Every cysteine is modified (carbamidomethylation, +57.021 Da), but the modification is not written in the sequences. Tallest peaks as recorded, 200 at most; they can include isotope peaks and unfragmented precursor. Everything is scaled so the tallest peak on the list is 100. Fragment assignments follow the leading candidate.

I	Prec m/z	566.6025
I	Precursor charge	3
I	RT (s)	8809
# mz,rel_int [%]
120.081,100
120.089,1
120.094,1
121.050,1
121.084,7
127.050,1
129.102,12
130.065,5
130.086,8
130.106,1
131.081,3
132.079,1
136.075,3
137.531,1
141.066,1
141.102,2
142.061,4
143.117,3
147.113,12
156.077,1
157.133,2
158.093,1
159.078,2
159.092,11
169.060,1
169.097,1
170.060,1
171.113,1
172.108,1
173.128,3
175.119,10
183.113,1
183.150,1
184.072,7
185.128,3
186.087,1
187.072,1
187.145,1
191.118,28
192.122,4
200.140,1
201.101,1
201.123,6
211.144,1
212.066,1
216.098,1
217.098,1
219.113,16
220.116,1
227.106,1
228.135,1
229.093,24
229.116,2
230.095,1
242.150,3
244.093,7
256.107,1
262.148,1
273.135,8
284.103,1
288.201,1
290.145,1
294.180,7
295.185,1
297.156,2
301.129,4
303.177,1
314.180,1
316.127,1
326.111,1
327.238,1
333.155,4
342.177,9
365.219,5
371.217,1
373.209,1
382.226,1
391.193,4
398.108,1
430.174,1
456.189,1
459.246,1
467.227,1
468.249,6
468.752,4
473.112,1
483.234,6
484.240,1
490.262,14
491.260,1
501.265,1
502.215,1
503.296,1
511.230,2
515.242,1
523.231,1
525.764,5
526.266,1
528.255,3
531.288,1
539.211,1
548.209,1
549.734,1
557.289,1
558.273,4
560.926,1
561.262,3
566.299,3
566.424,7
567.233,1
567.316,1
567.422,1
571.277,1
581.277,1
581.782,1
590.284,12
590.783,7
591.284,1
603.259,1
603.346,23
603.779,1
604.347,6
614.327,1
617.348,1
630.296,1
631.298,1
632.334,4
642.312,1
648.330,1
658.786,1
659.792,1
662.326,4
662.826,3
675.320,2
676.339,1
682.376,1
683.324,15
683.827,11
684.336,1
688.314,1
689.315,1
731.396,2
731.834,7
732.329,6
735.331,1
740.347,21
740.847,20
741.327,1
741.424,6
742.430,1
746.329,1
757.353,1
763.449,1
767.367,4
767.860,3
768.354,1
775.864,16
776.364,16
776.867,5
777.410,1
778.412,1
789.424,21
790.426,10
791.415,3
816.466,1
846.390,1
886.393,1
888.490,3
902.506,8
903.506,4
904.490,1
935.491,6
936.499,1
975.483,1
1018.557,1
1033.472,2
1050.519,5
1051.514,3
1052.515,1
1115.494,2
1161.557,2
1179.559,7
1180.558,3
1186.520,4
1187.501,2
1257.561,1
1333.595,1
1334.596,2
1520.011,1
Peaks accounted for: 120.08: imm(F); 129.10: y1-H2O; 130.09: y1-NH3; 130.11: y1-H2O iso1; 147.11: y1; 158.09: int AN-CO; 159.09: imm(W); 183.11: y3²⁺; 186.09: int AN; 191.12: a2; 192.12: a2 iso1; 201.10: b2-H2O; 219.11: b2; 220.12: b2 iso1; 273.14: int NW-CO; 294.18: y2; 295.19: y2 iso1; 301.13: int NW; 316.13: b3-NH3; 333.16: b3; 365.22: y3; 382.23: y6²⁺; 430.17: int NWE; 459.25: y8-H2O²⁺; 468.25: y8²⁺; 468.75: y8²⁺ iso1; 525.76: y9²⁺; 526.27: y9²⁺ iso1; 560.93: precursor-NH3³⁺; 581.28: y10-H2O²⁺; 581.78: y10-H2O²⁺ iso1; 590.28: y10²⁺; 590.78: y10²⁺ iso1; 591.28: y10²⁺ iso2; 658.79: b11-NH3²⁺; 683.32: y11²⁺; 683.83: y11²⁺ iso1; 731.83: y12-NH3²⁺; 732.33: y12-NH3²⁺ iso1; 740.35: y12²⁺; 740.85: y12²⁺ iso1; 763.45: y6; 775.86: y13²⁺; 776.36: y13²⁺ iso1; 776.87: y13²⁺ iso2; 935.49: y8; 936.50: y8 iso1; 1050.52: y9; 1051.51: y9 iso1; 1052.52: y9 iso2; 1161.56: y10-H2O; 1179.56: y10; 1180.56: y10 iso1; 1186.52: b10-H2O; 1187.50: b10-NH3
Candidates, best first: {"FANWEDGDRIEAFK": 0.99}
Modified residues: none; Precursor mass error: +0.7 ppm; Backbone bonds with an ion: 10 of 13; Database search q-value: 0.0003; Observed mass: 1696.786 Da; Residues whose order the peaks leave open: G7-D8, R9-E11

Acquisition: Sample conditions: organism: Synechococcus; treatment: cyanophage infection. Proteins were digested with trypsin. These are HCD spectra acquired on Q Exactive.